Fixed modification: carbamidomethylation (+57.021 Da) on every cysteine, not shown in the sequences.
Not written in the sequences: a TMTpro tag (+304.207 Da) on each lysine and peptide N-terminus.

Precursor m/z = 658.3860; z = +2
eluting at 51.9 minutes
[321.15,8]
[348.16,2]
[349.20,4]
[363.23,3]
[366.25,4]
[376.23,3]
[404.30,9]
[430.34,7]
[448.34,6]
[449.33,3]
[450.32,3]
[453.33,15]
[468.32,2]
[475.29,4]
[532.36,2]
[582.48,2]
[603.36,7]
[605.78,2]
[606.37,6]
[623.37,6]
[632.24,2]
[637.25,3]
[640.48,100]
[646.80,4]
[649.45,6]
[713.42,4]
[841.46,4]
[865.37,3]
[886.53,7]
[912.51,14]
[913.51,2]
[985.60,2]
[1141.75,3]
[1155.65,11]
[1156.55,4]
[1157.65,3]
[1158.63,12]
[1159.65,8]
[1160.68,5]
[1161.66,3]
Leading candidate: VAGAPGEVGVR, probability 0.99
Mods: only the fixed ones; Elemental formula: C51[13C]7H99N15[15N]2O17; Mass error: -0.4 ppm; Explained intensity: 25%; Backbone bonds with an ion: 7 of 10; Precursor neutral mass: 1314.757 Da; Stretches of unproven order: P5-E7, G9-V10
Ion assignments:
[321.15,8] (?)
[348.16,2] (?)
[349.20,4] (?)
[363.23,3] (?)
[366.25,4] (?)
[376.23,3] (a1)
[404.30,9] (b1)
[430.34,7] (y4)
[448.34,6] (?)
[449.33,3] (?)
[450.32,3] (?)
[453.33,15] (?)
[468.32,2] (?)
[475.29,4] (b2)
[532.36,2] (b3)
[582.48,2] (?)
[603.36,7] (b4)
[605.78,2] (?)
[606.37,6] (?)
[623.37,6] (?)
[632.24,2] (?)
[637.25,3] (?)
[640.48,100] (?)
[646.80,4] (?)
[649.45,6] (precursor-18^2)
[713.42,4] (y7)
[841.46,4] (y9)
[865.37,3] (?)
[886.53,7] (b7)
[912.51,14] (y10)
[913.51,2] (y10+i)
[985.60,2] (b8)
[1141.75,3] (b10)
[1155.65,11] (?)
[1156.55,4] (?)
[1157.65,3] (?)
[1158.63,12] (?)
[1159.65,8] (?)
[1160.68,5] (?)
[1161.66,3] (?)

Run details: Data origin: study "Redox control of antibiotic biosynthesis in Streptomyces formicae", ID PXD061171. Material from Streptomyces formicae was analysed. Recorded for this sample: material: whole-cell biomass; medium: SFM agar; time: 5 days growth. Digestion protease: trypsin. Instrument = Orbitrap Eclipse; fragmentation = CID. MS2 resolution: low (0.5 m/z tolerance).